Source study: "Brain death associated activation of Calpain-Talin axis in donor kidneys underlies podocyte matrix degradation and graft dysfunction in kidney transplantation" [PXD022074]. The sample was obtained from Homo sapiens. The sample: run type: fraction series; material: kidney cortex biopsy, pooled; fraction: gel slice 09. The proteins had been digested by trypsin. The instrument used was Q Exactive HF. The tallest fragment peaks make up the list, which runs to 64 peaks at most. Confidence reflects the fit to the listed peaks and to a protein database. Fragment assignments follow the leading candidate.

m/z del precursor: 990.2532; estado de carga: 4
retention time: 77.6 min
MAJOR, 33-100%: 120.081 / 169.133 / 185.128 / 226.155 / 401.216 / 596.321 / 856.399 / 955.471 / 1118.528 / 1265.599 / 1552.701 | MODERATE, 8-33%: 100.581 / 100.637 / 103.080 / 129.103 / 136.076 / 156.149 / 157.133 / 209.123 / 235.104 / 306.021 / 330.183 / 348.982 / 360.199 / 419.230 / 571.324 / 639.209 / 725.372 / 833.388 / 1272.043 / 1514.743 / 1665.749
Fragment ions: 360.199 is y3 +QGR, 596.321 is y5 +HV, 725.372 is y6 +E, 856.399 is y7 +M, 955.471 is y8 +V, 1118.528 is y9 +Y, 1265.599 is y10 +F, 1552.701 is y13 +GTE, 833.388 is y14++ +I, 185.128 is b2 +AL, 419.230 is b4 +FS, 401.216 is b4-H2O, 571.324 is b6-H2O, 157.133 is a2, 226.155 is internal-PK, 235.104 is internal-FS, 120.081 is imm. F, 136.076 is imm. Y
Plausible peptides:
1. ALFSIGFPVPKPILYC(cam)SDTSVIGTEFYVMEHVQGR, probability 90%
Precursor mass error: -0.2 ppm
Explained intensity: 68%
Cleavages seen: 11 of 34
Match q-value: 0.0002
Protein match: Acyl-CoA dehydrogenase family member 11 (ACAD11, Q709F0)
Location: 93-127
Residues whose order the peaks leave open: A1-L2, F3-S4, I5-V21, G23-E25, H31-V32, Q33-R35